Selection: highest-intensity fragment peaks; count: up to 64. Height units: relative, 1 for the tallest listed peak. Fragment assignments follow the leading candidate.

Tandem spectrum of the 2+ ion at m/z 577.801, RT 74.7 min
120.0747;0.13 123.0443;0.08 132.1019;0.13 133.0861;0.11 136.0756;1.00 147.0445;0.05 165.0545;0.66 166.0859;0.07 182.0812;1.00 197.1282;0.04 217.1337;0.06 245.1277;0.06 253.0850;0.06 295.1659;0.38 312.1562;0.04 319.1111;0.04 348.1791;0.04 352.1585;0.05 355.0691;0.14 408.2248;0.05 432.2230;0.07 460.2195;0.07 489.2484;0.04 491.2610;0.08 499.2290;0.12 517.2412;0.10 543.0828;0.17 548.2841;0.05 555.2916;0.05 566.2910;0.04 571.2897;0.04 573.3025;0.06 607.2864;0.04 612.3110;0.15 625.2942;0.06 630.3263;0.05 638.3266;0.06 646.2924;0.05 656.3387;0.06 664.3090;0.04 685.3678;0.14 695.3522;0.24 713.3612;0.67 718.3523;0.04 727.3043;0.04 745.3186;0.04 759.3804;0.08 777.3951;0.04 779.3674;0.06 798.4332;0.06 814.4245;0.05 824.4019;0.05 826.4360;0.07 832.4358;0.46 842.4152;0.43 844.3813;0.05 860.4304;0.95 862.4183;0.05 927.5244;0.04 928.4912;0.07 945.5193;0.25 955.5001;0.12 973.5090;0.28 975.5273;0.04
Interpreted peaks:
m/z 182.0812: y_1
m/z 295.1659: y_2
m/z 245.1277: b_2
m/z 555.2916: b_6
m/z 656.3387: b_7
m/z 713.3612: b_8
m/z 860.4304: b_9
m/z 973.5090: b_10
m/z 638.3266: b_7-H2O
m/z 695.3522: b_8-H2O
m/z 842.4152: b_9-H2O
m/z 955.5001: b_10-H2O
m/z 217.1337: a_2
m/z 685.3678: a_8
m/z 832.4358: a_9
m/z 945.5193: a_10
m/z 197.1282: int. PV
m/z 408.2248: int. PVGPG
m/z 460.2195: int. PGTGF
m/z 573.3025: int. PGTGFL
m/z 136.0756: imm Y
Possible sequences:
1. FPVGPGTGFLY (confidence 98%)
PTMs: none
Bond coverage: 6 of 10
From protein: Derlin-1 (DERL1, Q9BUN8)
Species: Homo sapiens
Precursor neutral mass: 1153.587 Da

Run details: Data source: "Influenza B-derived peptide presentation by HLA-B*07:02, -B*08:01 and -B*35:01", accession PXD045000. The sample was taken from Homo sapiens. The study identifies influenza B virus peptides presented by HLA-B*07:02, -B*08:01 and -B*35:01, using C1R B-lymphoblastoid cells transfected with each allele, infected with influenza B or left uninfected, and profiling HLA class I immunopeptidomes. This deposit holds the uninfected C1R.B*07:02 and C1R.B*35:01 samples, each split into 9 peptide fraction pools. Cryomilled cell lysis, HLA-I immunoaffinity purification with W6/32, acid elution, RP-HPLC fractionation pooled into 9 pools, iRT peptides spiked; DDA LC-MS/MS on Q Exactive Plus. Sample conditions: strain: C1R.B*35:01; material: B-lymphoblastoid cells; genotype: transfected with HLA-B*35:01; treatment: uninfected; extract: HLA class I peptides immunopurified with W6/32 antibody; fraction: pool 5. Proteolytic digestion was not part of the sample preparation.